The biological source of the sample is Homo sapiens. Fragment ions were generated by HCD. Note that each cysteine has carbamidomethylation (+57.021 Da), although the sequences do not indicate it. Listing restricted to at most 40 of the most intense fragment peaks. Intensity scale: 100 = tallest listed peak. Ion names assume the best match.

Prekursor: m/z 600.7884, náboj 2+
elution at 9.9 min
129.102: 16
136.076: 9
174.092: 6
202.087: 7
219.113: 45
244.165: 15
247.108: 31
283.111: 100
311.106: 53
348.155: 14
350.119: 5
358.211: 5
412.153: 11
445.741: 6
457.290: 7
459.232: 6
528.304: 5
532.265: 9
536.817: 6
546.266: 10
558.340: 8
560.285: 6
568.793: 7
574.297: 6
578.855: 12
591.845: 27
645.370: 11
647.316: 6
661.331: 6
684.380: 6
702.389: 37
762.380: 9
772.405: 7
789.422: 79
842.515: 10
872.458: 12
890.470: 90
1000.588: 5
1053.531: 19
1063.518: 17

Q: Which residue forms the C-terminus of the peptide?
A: Lysine (K)

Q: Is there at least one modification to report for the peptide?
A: Reportable modification: yes; oxidation on M1.

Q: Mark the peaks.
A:
129.102: y1-H2O
136.076: Imm-Y
244.165: y2
247.108: b2-CH4SO
283.111: a2
311.106: b2
348.155: b3-CH4SO
412.153: b3
445.741: y9^2+
457.290: y4
558.340: y5
568.793: prec-CH4SO^2+
645.370: y6
684.380: y7-H2O
702.389: y7
789.422: y8
872.458: y9-H2O
890.470: y9
1053.531: y10

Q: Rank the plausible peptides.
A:
1) M[Oxidation]YTSGSTGRPK (confidence 99%)

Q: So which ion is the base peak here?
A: That peak, m/z 283.111, is a2: the first 2 residues (MY), charge 1+, minus CO.